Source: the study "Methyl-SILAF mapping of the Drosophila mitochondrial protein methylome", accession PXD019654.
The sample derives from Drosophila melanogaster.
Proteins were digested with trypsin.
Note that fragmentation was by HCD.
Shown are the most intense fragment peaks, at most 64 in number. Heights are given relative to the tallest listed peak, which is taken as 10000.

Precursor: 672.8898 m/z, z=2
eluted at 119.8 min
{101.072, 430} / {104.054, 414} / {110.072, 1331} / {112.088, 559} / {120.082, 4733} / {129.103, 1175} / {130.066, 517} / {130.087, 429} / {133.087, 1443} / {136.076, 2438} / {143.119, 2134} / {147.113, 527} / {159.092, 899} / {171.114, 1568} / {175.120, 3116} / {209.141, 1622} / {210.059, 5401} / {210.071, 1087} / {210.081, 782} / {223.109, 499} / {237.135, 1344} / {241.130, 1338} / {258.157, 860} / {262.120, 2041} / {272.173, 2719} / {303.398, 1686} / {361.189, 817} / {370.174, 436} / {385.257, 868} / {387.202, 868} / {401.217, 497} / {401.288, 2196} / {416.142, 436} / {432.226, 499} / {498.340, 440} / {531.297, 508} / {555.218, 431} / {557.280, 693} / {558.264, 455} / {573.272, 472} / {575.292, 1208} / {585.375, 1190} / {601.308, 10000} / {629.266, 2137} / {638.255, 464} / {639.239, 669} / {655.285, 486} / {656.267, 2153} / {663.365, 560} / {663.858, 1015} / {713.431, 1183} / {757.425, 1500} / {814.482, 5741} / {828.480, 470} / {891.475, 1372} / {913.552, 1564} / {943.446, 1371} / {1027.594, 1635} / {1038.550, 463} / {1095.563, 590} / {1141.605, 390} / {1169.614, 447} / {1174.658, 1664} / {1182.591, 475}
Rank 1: AVFNVTQSLLPR
Chance of being right: 99%
Modifications: none
Formula: C61H101N17O17
Calculated monoisotopic mass: 1343.7561 Da
Precursor error: +6.6 ppm
Observed mass: 1343.765 Da
Order not fixed by the main ion series: A1-V2
Fragment assignments: 101.072 = imm Q, 112.088 = imm R-NH3, 120.082 = imm F, 143.119 = a2, 171.114 = b2, 175.120 = y1, 272.173 = y2, 361.189 = VFN internal, 385.257 = y3, 432.226 = b4, 498.340 = y4, 531.297 = b5, 585.375 = y5, 713.431 = y6, 814.482 = y7, 913.552 = y8, 1027.594 = y9, 1174.658 = y10